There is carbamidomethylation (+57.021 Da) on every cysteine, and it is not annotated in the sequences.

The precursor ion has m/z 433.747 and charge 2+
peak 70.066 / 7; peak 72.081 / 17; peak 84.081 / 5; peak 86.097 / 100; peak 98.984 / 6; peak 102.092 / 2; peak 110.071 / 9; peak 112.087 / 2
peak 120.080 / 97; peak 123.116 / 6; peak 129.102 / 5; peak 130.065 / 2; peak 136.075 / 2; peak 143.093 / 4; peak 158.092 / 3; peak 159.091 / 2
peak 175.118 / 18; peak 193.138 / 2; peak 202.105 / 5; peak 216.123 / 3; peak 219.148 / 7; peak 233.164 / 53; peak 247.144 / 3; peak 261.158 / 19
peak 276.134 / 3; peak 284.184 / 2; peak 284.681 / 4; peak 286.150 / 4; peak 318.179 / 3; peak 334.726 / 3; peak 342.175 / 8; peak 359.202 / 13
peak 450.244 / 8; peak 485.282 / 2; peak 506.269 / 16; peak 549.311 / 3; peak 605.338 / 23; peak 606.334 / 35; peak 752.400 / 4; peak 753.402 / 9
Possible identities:
- LFGVFQR (confidence 0.99)
Elemental formula: C42H63N11O9; Calculated monoisotopic mass: 865.4810 Da; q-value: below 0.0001; Measured neutral mass: 865.479 Da; Order not fixed by the main ion series: F5-Q6
Assignments: 175.12: y1 +R | 450.24: y3 +FQ | 549.31: y4 +V | 606.33: y5 +G | 753.40: y6 +F | 261.16: b2 +LF | 318.18: b3 +G | 158.09: y1-NH3 | 286.15: y2-NH3 | 233.16: a2 | 219.15: int VF-CO | 247.14: int VF | 276.13: int FQ | 72.08: immonium V | 86.10: immonium L/I | 112.09: immonium R-NH3 | 120.08: immonium F

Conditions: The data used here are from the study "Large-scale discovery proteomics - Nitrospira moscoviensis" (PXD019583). The sample originates from Nitrospira moscoviensis. Experimental condition: run type: fraction series; strain: M-1; genome: NZ_CP011801.1; material: cells; medium: NOB mineral salts medium with nitrite; setting: membrane bioreactor, steady state; extract: soluble protein fraction, high pH reversed-phase fractionated; fraction: high pH fraction 8. Protein cleavage by trypsin. Measurements were performed with Q Exactive as the instrument.